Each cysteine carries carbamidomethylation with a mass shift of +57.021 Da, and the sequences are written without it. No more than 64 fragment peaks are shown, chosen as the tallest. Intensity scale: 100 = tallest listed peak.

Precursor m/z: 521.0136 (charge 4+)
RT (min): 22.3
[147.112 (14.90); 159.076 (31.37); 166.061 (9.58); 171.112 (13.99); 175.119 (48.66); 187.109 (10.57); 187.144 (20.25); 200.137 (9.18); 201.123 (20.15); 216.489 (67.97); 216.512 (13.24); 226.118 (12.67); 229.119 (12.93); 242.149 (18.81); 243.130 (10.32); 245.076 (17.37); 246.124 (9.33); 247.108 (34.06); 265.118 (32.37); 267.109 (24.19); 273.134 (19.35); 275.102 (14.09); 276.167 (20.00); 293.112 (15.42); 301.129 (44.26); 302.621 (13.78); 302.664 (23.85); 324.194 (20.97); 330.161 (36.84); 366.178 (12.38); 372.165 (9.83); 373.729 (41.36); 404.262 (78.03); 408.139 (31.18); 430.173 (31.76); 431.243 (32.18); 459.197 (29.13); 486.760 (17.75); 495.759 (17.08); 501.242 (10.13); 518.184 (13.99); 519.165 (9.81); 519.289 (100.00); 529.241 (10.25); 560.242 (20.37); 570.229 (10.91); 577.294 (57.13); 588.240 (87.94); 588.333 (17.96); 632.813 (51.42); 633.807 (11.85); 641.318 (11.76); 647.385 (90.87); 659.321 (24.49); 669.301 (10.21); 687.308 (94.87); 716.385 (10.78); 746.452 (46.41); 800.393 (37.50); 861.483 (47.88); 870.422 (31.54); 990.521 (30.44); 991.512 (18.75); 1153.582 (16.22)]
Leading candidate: SAYHEVLQYEDVKDKTR (prob. 99%)
Calculated monoisotopic mass: 2080.0225 Da
Precursor error: +1.3 ppm
Matched intensity: 75%
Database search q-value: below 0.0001
From protein: Annexin (EmuJ_000041300, A0A087VX61)
Organism: Echinococcus multilocularis
Matched peaks:
| m/z | ion |
|---|---|
| 519.289 | y4 |
| 687.308 | b6 |
| 647.385 | y5 |
| 588.240 | b5 |
| 404.262 | y3 |
| 577.294 | y9^2+ |
| 632.813 | y10-NH3^2+ |
| 175.119 | y1 |
| 861.483 | y7 |
| 746.452 | y6 |
| 301.129 | internal YH |
| 373.729 | y6^2+ |
| 800.393 | b7 |
| 265.118 | internal YE-CO |
| 431.243 | y7^2+ |
| 430.173 | internal YHE |
| 159.076 | b2 |
| 408.139 | internal YED |
| 990.521 | y8 |
| 459.197 | b4 |
| 267.109 | internal HE |
| 324.194 | y5^2+ |
| 560.242 | a5 |
| 201.123 | internal EV-CO |
| 276.167 | y2 |
| 273.134 | internal YH-CO |
| 242.149 | internal LQ |
| 486.760 | y8-H2O^2+ |
| 245.076 | internal ED |
| 495.759 | y8^2+ |
| 1153.582 | y9 |
| 293.112 | internal YE |
| 275.102 | internal YE-H2O |
| 229.119 | internal EV |
| 366.178 | internal HEV |
| 641.318 | y10^2+ |
| 570.229 | b5-H2O |
| 529.241 | internal YHEV |
| 669.301 | b6-H2O |
| 372.165 | internal AYH |

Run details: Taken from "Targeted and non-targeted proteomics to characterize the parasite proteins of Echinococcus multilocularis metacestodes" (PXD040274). The sample originates from Echinococcus multilocularis. Digestion protease: trypsin. Precursors were fragmented using HCD.